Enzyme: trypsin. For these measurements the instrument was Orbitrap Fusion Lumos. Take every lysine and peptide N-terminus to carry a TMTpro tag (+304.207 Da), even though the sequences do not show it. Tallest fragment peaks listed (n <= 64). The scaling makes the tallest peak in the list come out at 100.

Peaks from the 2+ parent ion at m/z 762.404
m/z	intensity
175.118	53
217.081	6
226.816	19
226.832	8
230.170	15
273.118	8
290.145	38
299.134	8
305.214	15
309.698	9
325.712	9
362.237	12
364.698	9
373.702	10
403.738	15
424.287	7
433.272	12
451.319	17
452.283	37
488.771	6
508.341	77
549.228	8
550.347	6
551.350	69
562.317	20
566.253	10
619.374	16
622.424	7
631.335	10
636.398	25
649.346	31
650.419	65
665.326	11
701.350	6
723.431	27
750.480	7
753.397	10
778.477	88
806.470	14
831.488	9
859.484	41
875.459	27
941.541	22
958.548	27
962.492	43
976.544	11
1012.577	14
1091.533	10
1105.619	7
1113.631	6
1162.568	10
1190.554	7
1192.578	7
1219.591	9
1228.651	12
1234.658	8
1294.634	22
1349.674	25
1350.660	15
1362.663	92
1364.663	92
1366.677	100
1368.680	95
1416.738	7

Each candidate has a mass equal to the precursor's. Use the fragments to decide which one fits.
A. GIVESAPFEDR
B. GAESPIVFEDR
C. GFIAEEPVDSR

The answer is B. Matching b and y ions: 9 for A, 17 for B and 4 for C.

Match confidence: firm
Peak labels:
175.118: y1
962.492: y8
859.484: b6
290.145: y2
649.346: b4
875.459: y7
958.548: b7
1349.674: b10
562.317: b3
305.214: tag ion
433.272: b2
362.237: b1
665.326: y5
753.397: p-H2O(2+)
566.253: y4
1091.533: y9
631.335: b4-H2O
1162.568: y10
831.488: a6
549.228: y4-NH3
273.118: y2-NH3
1234.658: b9
1105.619: b8
701.350: int. PIVFED